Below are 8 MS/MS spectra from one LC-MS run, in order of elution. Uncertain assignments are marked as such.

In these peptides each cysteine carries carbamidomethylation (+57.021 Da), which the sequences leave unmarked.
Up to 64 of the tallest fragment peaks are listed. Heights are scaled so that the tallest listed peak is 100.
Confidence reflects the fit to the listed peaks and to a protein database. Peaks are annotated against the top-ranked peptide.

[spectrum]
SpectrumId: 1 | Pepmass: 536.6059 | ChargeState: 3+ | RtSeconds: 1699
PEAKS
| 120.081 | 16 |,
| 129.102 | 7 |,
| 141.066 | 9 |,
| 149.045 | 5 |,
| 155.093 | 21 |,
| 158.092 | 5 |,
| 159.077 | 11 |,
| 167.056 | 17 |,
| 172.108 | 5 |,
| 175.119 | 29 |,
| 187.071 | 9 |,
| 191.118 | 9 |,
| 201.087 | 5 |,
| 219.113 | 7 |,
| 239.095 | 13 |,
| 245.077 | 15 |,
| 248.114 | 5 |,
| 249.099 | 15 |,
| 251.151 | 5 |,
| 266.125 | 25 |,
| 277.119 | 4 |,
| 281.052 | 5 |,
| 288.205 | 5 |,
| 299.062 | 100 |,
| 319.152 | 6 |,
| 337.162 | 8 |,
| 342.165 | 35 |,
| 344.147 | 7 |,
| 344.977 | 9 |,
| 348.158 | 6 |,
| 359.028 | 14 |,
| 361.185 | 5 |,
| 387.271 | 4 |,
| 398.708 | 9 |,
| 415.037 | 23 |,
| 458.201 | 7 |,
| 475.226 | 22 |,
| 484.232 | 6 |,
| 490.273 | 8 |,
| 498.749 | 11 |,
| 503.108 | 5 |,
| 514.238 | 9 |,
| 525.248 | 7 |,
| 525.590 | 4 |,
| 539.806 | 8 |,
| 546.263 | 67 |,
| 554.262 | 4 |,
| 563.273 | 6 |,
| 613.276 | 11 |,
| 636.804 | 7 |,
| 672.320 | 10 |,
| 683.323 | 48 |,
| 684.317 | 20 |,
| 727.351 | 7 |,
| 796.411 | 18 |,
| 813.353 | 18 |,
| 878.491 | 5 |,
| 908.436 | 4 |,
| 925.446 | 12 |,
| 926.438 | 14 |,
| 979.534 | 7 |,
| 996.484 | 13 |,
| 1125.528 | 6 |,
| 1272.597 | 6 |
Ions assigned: y_8 at 878.49, y_9 +T at 979.53, y_9^2 at 490.27, y_10^2 +V at 539.81, b_2 +GE at 187.07, y_1-18 at 129.10, a_2 at 159.08
Candidates, best first: {"GEDEVVTSSHLAVHK": "good, 90%"}
Likely co-fragmented peptide: HQAFEAELHANADR (3+), giving y_1 at 175.12, b_2 at 266.13, b_3 at 337.16, y_3 at 361.19, y_4 at 475.23, b_4 at 484.23, y_5 at 546.26, b_5 at 613.28, y_6 at 683.32, b_6 at 684.32, y_7 at 796.41, b_7 at 813.35, y_8 at 925.45, b_8 at 926.44, y_9 at 996.48, y_10 at 1125.53, y_11 at 1272.60

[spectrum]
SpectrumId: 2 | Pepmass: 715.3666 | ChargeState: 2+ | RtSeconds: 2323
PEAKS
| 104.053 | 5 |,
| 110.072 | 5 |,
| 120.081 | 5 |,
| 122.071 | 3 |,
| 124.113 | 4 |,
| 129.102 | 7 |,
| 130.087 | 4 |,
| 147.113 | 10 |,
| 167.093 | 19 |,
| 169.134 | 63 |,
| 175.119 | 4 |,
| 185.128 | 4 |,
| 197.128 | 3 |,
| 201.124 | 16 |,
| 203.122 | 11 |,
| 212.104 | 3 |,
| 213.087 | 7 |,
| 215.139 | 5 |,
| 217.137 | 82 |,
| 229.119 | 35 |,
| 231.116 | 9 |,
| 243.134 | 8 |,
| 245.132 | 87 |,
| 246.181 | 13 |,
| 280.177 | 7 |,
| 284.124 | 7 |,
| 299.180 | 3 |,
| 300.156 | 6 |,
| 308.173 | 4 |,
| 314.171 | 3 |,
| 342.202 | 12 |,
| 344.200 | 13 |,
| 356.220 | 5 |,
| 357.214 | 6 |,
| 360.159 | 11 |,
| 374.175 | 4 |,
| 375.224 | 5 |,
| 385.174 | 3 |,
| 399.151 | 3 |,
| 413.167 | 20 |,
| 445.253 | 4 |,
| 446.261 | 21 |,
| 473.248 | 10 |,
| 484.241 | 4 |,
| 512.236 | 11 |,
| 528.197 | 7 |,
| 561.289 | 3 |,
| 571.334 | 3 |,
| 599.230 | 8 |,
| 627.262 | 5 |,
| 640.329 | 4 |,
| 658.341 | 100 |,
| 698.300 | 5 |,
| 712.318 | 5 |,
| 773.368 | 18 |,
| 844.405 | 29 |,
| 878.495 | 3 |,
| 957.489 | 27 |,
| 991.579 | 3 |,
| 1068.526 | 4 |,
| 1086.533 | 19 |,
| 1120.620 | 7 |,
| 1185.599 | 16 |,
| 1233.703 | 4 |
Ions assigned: y_1 +K at 147.11, y_2 +V at 246.18, y_3 +E at 375.22, y_4 +A at 446.26, y_5 +D at 561.29, y_6 +P at 658.34, y_7 +D at 773.37, y_8 +A at 844.41, y_9 +L at 957.49, y_10 +E at 1086.53, y_11 +V at 1185.60, b_2 +LM at 245.13, b_3 +V at 344.20, b_4 +E at 473.25, y_1-18 at 129.10, y_1-17 at 130.09, y_3-18 at 357.21, y_6-18 at 640.33, y_10-18 at 1068.53, a_2 at 217.14, int LA at 185.13, int VE-28 at 201.12, int MV-28 at 203.12, int DP at 213.09, int EL-28 at 215.14, int VE at 229.12, int MV at 231.12, int EL at 243.13, int ADP at 284.12, int LAD at 300.16, int ELA at 314.17, int VEL at 342.20, int MVE at 360.16, int ADPD at 399.15, int PDAE at 413.17, int PDAEV at 512.24, imm. M at 104.05
Candidates, best first: {"LMVELADPDAEVK": "firm, 99%"}

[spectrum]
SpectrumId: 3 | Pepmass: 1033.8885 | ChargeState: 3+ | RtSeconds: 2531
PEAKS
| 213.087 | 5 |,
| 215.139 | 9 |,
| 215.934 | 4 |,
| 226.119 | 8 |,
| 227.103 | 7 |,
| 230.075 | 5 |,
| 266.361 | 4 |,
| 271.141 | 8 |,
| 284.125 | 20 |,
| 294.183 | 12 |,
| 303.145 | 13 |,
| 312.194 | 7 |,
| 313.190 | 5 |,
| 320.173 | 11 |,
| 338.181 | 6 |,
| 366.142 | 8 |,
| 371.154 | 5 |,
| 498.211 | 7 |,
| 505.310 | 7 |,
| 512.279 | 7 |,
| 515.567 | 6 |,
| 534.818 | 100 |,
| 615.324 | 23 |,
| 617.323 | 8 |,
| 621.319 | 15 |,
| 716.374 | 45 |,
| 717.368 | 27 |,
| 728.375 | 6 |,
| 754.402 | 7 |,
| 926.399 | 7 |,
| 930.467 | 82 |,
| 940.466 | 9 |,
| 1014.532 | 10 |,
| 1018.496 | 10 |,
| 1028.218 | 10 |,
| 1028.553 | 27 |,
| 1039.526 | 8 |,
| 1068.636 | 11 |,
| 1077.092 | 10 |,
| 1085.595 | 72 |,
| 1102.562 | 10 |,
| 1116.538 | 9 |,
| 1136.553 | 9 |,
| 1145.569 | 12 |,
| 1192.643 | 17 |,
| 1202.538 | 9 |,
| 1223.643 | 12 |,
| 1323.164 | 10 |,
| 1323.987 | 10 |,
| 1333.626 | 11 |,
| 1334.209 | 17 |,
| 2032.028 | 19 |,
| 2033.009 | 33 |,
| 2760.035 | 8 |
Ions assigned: y_10 at 1068.64, y_10^2 at 534.82, y_21^2 at 1085.60, y_23^2 +VD at 1192.64, y_26^2 +PAD at 1334.21, b_2 +YR at 320.17, b_6 at 716.37, b_8 +VD at 930.47, b_19 at 2032.03, y_20-17^2 at 1028.55, y_21-17^2 at 1077.09, b_2-17 at 303.15, b_11-18 at 1223.64, precursor-17^3 at 1028.22, int DP at 213.09, int LT at 215.14, int VNG at 271.14, int PAD at 284.13, int PLT-18 at 294.18, int PLT at 312.19
Candidates, best first: {"YRIPADVDPLTITSSLSSDGVLTVNGPRR": "tentative, 60%"}

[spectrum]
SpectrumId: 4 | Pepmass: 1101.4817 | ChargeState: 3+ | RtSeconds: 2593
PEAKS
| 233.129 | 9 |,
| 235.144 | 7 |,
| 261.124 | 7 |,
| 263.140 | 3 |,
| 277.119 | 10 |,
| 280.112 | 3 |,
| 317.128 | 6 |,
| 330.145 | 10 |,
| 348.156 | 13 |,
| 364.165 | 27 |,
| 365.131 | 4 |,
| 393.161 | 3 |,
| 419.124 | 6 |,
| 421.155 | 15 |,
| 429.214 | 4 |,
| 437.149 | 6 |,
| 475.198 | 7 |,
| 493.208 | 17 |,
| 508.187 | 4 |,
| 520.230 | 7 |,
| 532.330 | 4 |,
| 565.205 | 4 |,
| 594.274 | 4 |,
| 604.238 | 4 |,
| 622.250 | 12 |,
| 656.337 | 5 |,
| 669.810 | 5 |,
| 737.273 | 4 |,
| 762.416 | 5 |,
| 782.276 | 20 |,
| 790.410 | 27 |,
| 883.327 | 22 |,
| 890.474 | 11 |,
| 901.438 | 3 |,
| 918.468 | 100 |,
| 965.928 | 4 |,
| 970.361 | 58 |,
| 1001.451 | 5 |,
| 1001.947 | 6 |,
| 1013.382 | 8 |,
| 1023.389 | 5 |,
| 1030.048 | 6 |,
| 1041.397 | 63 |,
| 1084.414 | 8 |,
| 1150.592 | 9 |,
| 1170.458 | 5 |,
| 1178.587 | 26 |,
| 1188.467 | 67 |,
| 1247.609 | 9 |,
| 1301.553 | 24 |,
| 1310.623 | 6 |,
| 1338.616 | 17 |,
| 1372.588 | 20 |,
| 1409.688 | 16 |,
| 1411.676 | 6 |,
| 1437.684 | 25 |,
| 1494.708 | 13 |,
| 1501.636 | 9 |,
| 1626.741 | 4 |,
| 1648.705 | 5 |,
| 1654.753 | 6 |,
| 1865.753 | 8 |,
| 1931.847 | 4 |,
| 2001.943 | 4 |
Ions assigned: y_3 +CGK at 364.17, y_4 +E at 493.21, y_5 +E at 622.25, y_6 +C at 782.28, y_7 +T at 883.33, y_8 +S at 970.36, y_9 +A at 1041.40, y_10 +F at 1188.47, y_11 +L at 1301.55, y_12 +A at 1372.59, y_13 +E at 1501.64, y_14 +F at 1648.71, y_16 +GC at 1865.75, b_2 +YV at 263.14, b_4 +LR at 532.33, b_6 +EE at 790.41, b_7 +Q at 918.47, b_9 +PY at 1178.59, b_10 +C at 1338.62, b_10^2 at 669.81, b_11 +V at 1437.68, b_12 +G at 1494.71, b_15^2 +CFE at 965.93, b_16^2 +A at 1001.45, y_4-18 at 475.20, y_5-18 at 604.24, y_9-18 at 1023.39, y_10-18 at 1170.46, b_7-17 at 901.44, a_2 at 235.14, a_6 at 762.42, a_7 at 890.47, a_9 at 1150.59, a_10 at 1310.62, a_11 at 1409.69, int PY-28 at 233.13, int PY at 261.12, int FE at 277.12, int CVG at 317.13, int FEA-18 at 330.15, int FEA at 348.16, int CEE at 419.12, int PYC at 421.16, int CFE at 437.15, int CFEA at 508.19, int PYCVGC at 737.27, b_16^2 iso1 at 1001.95
Candidates, best first: {"YVLREEQPYCVGCFEALFASTCEECGK": "firm, 99%"}

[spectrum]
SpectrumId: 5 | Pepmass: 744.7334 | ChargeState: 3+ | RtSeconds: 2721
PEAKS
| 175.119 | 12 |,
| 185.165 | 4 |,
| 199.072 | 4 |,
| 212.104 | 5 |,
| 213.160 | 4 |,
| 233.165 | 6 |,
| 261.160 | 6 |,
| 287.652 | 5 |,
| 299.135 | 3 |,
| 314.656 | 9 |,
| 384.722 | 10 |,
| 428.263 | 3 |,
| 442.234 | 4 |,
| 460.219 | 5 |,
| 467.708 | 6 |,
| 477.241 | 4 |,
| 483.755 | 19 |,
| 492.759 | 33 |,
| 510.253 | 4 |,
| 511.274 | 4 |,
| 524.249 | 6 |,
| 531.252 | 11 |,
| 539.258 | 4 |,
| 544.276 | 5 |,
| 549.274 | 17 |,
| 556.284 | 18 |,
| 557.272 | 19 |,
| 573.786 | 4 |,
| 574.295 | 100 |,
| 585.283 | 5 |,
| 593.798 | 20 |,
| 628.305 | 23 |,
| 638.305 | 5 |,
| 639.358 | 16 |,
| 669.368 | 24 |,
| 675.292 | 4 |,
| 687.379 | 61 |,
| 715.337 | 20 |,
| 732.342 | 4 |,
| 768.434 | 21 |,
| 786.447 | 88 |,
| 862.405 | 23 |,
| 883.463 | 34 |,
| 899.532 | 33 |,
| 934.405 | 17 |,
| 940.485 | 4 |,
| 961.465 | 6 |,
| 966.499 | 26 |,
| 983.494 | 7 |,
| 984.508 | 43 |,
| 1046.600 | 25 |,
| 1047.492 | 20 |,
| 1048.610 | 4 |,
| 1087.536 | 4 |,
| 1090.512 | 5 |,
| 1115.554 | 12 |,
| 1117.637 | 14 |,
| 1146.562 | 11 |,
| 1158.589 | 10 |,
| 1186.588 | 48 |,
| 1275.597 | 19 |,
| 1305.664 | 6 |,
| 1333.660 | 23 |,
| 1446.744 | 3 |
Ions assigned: y_1 +R at 175.12, y_4 +NST at 477.24, y_5 +P at 574.30, y_5^2 at 287.65, y_6 +I at 687.38, y_7 +V at 786.45, y_8 +L at 899.53, y_9 +F at 1046.60, y_10 +A at 1117.64, b_5 at 556.28, b_6 +L at 669.37, b_7 +V at 768.43, b_7^2 at 384.72, b_8 +D at 883.46, b_8^2 at 442.23, b_9 +T at 984.51, b_9^2 at 492.76, b_10 +M at 1115.55, b_11 +A at 1186.59, b_11^2 at 593.80, b_12 +F at 1333.66, b_13 +L at 1446.74, y_4-17 at 460.22, y_5-17 at 557.27, b_5-17 at 539.26, b_9-18 at 966.50, b_9-18^2 at 483.76, b_10-18^2 at 549.27, b_11-17^2 at 585.28, a_11 at 1158.59, a_12 at 1305.66, int LV-28 at 185.17, int PN at 212.10, int LV at 213.16, int FL-28 at 233.17, int FL at 261.16, int PNS at 299.14
Candidates, best first: {"RGQVDLVDTMAFLVIPNSTR": "firm, 99%"}

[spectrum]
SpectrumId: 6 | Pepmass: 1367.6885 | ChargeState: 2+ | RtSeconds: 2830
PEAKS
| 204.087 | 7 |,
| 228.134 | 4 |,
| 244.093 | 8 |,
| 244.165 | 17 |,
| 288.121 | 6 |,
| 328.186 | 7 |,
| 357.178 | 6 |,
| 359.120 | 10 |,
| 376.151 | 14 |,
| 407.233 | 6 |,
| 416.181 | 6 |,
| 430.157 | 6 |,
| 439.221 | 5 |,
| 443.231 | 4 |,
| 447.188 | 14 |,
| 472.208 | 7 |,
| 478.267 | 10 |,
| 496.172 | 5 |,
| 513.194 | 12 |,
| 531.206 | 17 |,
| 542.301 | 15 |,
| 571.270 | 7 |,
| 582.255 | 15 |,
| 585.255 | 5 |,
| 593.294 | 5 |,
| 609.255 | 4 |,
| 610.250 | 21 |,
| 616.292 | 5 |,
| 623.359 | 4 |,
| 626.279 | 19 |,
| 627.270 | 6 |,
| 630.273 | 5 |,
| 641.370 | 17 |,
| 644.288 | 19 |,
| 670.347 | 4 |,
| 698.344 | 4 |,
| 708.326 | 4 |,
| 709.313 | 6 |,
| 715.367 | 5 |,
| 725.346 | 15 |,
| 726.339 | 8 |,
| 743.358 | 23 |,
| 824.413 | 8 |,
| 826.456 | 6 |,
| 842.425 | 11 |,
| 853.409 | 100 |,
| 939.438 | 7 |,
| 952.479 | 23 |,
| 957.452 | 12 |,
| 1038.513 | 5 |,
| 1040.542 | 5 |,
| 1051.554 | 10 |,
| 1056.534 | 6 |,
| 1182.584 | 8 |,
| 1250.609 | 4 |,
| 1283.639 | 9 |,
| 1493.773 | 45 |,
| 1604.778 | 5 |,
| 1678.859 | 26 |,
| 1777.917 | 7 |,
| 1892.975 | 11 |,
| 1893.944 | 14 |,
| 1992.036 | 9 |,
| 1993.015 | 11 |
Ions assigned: y_2 +PK at 244.17, y_3 +Y at 407.23, y_4 +A at 478.27, y_5 +D at 593.29, y_7 +PY at 853.41, y_8 +V at 952.48, y_9 +V at 1051.55, y_10 +M at 1182.58, y_11 +T at 1283.64, y_13 +PL at 1493.77, y_15 +GQ at 1678.86, y_16 +V at 1777.92, y_17 +D at 1892.98, y_18 +V at 1992.04, b_3 +TAD at 288.12, b_4 +Q at 416.18, b_5 +D at 531.21, b_6 +L at 644.29, b_7 +V at 743.36, b_8 +V at 842.43, b_9 +D at 957.45, b_10 +V at 1056.53, b_5-18 at 513.19, b_6-18 at 626.28, b_6-17 at 627.27, b_7-18 at 725.35, b_7-17 at 726.34, b_8-18 at 824.41, b_9-18 at 939.44, b_10-18 at 1038.51, a_6 at 616.29, a_7 at 715.37, int DQ at 244.09, int DLV at 328.19, int QDL at 357.18, int DQD at 359.12, int PYD at 376.15, int ADQD at 430.16, int PLTM at 443.23, int PYDA at 447.19, int DQDL at 472.21, int PLTMV at 542.30, int PYDAY at 610.25, int PLTMVV at 641.37
Candidates, best first: {"TADQDLVVDVGQPLTMVVPYDAYPK": "firm, 99%"}

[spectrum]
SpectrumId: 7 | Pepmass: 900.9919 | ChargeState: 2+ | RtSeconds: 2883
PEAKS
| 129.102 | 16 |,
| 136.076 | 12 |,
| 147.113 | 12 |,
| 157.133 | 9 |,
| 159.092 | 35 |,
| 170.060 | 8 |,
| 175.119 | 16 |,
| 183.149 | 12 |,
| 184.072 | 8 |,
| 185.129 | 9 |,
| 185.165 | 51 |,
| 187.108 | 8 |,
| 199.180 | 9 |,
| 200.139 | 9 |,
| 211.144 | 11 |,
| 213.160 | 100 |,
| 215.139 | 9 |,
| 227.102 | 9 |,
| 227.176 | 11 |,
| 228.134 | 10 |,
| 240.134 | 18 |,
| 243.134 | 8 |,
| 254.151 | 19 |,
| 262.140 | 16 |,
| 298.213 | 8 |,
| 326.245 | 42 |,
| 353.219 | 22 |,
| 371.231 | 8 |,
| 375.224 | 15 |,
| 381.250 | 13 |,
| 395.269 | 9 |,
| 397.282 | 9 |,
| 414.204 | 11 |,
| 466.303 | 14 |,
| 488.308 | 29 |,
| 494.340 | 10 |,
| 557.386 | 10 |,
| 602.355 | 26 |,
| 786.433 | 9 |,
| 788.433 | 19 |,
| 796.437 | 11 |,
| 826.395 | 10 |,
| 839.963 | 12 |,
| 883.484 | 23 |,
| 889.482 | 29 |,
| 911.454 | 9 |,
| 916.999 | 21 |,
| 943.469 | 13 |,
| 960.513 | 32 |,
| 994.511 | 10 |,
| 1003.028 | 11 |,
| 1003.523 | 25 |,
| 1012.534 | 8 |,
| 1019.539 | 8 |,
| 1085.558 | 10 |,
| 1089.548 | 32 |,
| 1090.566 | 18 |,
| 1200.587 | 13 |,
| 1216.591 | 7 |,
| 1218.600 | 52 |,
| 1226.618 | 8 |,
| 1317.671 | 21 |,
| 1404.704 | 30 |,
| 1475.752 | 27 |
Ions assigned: y_1 +K at 147.11, y_2 +D at 262.14, y_3 +L at 375.22, y_4 +L at 488.31, y_5 +N at 602.36, y_6 +W at 788.43, y_7 +T at 889.48, y_8 +A at 960.51, y_9 +E at 1089.55, y_10 +E at 1218.60, y_11 +V at 1317.67, y_12 +S at 1404.70, y_13 +A at 1475.75, b_2 +VL at 213.16, b_3 +L at 326.25, b_4 +A at 397.28, y_1-18 at 129.10, y_10-18 at 1200.59, b_5-18 at 466.30, a_2 at 185.17, int LA-28 at 157.13, int LA at 185.13, int SV at 187.11, int LL-28 at 199.18, int NL-28 at 200.14, int LL at 227.18, int NL at 228.13, int LLA at 298.21, int LASV at 371.23, imm. W at 159.09
Candidates, best first: {"VLLASVEEATWNLLDK": "firm, 99%"}

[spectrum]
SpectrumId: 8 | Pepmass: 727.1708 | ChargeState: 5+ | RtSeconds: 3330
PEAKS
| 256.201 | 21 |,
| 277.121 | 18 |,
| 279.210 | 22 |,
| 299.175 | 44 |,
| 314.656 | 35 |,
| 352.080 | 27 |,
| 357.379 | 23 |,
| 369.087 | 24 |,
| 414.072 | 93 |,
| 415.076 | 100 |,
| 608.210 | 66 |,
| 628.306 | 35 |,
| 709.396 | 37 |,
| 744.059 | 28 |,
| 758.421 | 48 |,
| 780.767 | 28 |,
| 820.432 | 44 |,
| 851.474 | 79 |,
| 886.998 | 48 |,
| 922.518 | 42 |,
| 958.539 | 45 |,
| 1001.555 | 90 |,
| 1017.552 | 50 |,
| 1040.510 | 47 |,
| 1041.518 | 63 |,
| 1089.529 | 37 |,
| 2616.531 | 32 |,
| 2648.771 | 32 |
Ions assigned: y_8 at 1017.55, y_13^2 at 758.42, y_15^2 +SV at 851.47, y_16^2 +A at 887.00, y_17^2 +A at 922.52, y_19^2 +SA at 1001.56
Candidates, best first: {"ACQAATDDSELLQQVSAAASVVSQALHDLLQHVR": "tentative, 60%"}

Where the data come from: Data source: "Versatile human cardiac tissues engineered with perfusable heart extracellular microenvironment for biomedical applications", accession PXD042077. The sample derives from Sus scrofa domesticus. Experimental condition: material: decellularized heart extracellular matrix hydrogel. Protease used: trypsin. Run on Q Exactive HF, fragmented with HCD.